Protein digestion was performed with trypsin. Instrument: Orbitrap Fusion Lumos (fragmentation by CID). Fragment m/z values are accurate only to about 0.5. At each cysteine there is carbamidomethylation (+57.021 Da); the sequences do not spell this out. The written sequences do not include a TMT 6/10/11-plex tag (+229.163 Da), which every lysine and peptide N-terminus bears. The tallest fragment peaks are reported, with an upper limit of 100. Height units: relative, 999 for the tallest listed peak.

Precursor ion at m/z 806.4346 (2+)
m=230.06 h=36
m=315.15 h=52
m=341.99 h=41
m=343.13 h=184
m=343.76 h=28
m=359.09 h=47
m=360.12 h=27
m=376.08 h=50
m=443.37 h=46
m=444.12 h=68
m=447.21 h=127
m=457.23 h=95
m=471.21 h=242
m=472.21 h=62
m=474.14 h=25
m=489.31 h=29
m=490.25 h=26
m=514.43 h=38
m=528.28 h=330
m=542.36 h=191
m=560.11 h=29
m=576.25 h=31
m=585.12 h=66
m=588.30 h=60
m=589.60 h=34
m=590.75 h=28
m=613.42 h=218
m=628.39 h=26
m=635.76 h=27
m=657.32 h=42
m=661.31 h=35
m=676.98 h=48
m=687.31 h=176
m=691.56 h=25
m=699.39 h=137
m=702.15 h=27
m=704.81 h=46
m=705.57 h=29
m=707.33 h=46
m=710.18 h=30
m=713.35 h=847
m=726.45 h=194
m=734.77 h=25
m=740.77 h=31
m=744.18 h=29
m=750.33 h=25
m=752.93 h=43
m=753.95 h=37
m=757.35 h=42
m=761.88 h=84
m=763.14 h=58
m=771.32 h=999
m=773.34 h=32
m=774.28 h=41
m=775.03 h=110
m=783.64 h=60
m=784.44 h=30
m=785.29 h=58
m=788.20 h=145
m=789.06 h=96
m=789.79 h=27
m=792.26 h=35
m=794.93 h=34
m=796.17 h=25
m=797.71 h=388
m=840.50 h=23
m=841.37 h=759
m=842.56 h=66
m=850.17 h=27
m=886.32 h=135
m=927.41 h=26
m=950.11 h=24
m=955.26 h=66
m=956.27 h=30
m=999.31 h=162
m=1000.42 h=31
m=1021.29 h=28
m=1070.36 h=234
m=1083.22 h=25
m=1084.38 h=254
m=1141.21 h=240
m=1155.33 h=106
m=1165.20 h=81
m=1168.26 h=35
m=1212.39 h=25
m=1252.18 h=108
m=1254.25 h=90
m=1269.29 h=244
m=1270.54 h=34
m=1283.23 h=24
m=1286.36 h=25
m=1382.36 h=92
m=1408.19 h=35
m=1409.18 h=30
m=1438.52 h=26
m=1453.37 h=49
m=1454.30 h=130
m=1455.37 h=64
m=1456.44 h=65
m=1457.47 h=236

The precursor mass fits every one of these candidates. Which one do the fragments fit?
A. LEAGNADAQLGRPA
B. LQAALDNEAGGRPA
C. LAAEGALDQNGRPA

Select B (LQAALDNEAGGRPA). Tally of matched b and y ions: 8 for A, 23 for B and 9 for C.

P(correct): 99%
Ion assignments: a1 at 315.15 | y3 or b1 at 343.13 | y5 at 457.23 | b2 at 471.21 | b2 isotope at 472.21 | y6 at 528.28 | b3 at 542.36 | b4 at 613.42 | y7 at 657.32 | b12++ at 713.35 | b5 at 726.45 | b13++ at 761.88 | y8 at 771.32 | precursor-H2O++ at 797.71 | b6 at 841.37 | b6 isotope at 842.56 | y9 at 886.32 | y10 at 999.31 | y10 isotope at 1000.42 | y11 at 1070.36 | b8 at 1084.38 | y12 at 1141.21 | b9 at 1155.33 | b10 at 1212.39 | y13 or b11 at 1269.29